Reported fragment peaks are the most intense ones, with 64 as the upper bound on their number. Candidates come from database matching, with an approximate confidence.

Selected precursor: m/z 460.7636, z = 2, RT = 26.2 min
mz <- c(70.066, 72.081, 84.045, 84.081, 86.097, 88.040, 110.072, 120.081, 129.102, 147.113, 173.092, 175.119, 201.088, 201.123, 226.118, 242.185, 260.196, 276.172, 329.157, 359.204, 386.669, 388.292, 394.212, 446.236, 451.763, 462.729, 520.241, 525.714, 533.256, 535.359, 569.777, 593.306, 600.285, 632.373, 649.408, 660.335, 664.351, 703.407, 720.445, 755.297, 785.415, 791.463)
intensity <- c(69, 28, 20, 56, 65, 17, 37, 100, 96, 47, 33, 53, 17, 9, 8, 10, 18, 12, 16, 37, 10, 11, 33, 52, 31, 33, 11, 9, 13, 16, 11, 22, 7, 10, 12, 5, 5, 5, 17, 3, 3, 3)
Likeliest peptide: EAANFKLK
ID confidence: 0.99
Mods: none
Calculated mass: 919.5127 Da
Matched intensity: 52%
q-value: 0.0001
Stretches of unproven order: none
Fragment annotation: 120.081 -> Imm-F; 129.102 -> y(1)-18; 86.097 -> Imm-L/I; 84.081 -> Imm-K-17; 147.113 -> y(1); 173.092 -> a(2); 451.763 -> p-18^2; 84.045 -> Imm-E-18; 260.196 -> y(2); 720.445 -> y(6); 201.088 -> b(2); 535.359 -> y(4); 649.408 -> y(5); 388.292 -> y(3); 632.373 -> y(5)-17; 703.407 -> y(6)-17; 791.463 -> y(7)
Probably mixed in: LKQTENAFSPSR/3 at m/z 459.91, with 175.119 -> y(1); 242.185 -> b(2); 359.204 -> y(3); 446.236 -> y(4); 593.306 -> y(5); 785.415 -> b(7)

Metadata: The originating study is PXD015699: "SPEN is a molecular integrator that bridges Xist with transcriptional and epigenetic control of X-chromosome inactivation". Sample organism: Mus musculus. Nuclear extracts from 50 million cells, sonication and Benzonase digestion, overnight GFP-trap magnetic agarose immunoprecipitation, five washes. Sample conditions: material: nuclear extract; extract: GFP-trap immunoprecipitate. Protein cleavage by trypsin. Fragmentation was carried out by HCD, with Q Exactive HF-X as the instrument.